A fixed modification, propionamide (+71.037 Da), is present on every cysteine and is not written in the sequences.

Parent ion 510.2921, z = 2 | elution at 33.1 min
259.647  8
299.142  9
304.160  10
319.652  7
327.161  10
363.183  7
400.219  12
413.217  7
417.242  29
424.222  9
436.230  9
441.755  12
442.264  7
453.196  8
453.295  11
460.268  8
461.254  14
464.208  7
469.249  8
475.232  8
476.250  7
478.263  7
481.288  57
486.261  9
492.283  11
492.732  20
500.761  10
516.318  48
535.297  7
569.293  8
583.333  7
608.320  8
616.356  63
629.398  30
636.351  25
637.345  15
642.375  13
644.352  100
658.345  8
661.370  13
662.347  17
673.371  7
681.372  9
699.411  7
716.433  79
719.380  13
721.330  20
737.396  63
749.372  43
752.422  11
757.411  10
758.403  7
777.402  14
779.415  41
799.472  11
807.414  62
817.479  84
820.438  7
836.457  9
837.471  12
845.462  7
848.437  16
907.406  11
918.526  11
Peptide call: TTTSLVLER - confident, 99%
Monoisotopic mass: 1018.5659 Da; Intensity explained: 27%; Bonds covered: 7 of 8; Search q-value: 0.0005; Source protein: Single-stranded DNA-binding protein, mitochondrial (SSBP1, Q04837); Residues: 20-28; Taxon: Homo sapiens; Cleavage: one end was not made by the enzyme
Fragment ions:
y2 304.160
y3-NH3 400.219
y3 417.242
b5-H2O 486.261
y4 516.318
y5 629.398
y6-NH3 699.411
b7 716.433
y7-H2O 799.472
y7 817.479
b8 845.462
y8 918.526

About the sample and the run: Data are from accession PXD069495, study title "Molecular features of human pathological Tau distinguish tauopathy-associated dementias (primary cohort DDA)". The sample analysed here came from Homo sapiens. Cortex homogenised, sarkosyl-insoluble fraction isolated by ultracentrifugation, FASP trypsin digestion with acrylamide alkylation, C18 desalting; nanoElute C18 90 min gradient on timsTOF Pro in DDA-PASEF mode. Sample details: material: cerebral cortex; clinical group: chronic traumatic encephalopathy; extract: sarkosyl-insoluble fraction. Proteins were digested with trypsin. Which instrument? timsTOF Pro.